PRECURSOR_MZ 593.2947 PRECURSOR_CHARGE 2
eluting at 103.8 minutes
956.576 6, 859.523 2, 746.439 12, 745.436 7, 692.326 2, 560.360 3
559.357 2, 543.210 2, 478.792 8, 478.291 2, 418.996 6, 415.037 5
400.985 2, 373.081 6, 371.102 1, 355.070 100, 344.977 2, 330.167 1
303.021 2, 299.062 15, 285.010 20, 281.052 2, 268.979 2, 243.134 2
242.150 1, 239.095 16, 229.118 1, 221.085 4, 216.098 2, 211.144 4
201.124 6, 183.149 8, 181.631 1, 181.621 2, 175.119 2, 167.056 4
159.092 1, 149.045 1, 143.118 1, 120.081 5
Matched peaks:
692.326 → b6+
242.150 → y2-H2O+
243.134 → y2-NH3+
330.167 → y3-NH3+
120.081 → imm(F)
Likeliest peptide: TSQDFLFSQL [0.60]; or none of these [0.40]
Measured neutral mass: 1184.575 Da

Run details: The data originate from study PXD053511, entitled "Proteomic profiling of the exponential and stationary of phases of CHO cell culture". Origin (species): Cricetulus griseus. Sample details: strain: CHO-K1GS (non-antibody producing); material: cell pellet; medium: CD FortiCHO with 4 mM L-glutamine; treatment: cycloheximide before harvest; dose: 100 µg/ml for 5 min; time: 96 h (exponential phase). Cleavage enzyme: trypsin. Spectra were recorded on Orbitrap Eclipse using HCD fragmentation.